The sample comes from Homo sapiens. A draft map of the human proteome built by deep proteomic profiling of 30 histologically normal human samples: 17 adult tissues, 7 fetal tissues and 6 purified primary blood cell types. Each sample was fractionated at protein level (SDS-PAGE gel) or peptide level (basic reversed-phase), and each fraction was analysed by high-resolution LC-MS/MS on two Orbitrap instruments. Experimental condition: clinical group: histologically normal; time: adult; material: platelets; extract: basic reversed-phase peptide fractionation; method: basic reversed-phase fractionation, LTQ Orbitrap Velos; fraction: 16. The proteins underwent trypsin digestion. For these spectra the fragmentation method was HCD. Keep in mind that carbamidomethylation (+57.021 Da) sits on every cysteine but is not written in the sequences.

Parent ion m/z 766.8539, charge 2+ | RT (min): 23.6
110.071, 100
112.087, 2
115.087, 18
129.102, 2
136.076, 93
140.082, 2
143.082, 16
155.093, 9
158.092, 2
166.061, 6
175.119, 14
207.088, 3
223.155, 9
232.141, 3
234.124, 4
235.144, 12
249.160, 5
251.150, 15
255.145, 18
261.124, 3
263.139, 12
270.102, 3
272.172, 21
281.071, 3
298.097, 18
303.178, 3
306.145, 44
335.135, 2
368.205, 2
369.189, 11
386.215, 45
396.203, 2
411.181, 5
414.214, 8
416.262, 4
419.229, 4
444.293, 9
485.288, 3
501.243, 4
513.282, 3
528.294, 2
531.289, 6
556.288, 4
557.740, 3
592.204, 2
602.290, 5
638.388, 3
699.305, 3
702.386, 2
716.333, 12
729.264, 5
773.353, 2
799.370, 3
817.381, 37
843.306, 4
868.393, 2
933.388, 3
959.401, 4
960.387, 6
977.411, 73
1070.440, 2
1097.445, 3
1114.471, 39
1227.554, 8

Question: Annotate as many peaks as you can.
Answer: y1 +R 175.119, y2 +P 272.172, y3 +N 386.215, y4 +D 501.243, y5 +T 602.290, y6 +N 716.333, y8 +CT 977.411, y9 +H 1114.471, y9²⁺ 557.740, y10 +L 1227.554, b1 +(+43.01)-V 143.082, b2 +Y 306.145, b3 +L 419.229, b4 +H 556.288, y1-NH3 158.092, y2-NH3 255.145, y3-H2O 368.205, y3-NH3 369.189, y6-NH3 699.305, y8-H2O 959.401, y8-NH3 960.387, y9-NH3 1097.445, a1 115.087, a4 528.294, internal LH-CO 223.155, internal LH 251.150, internal HC-CO 270.102, internal HC 298.097, internal LHC 411.181, internal YLH 414.214, imm H 110.071, imm R-NH3 112.087, imm Y 136.076

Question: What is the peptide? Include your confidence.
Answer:
1. (+43.01)-VYLHCTNTDNPR	0.99

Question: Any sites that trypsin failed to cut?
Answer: None were missed.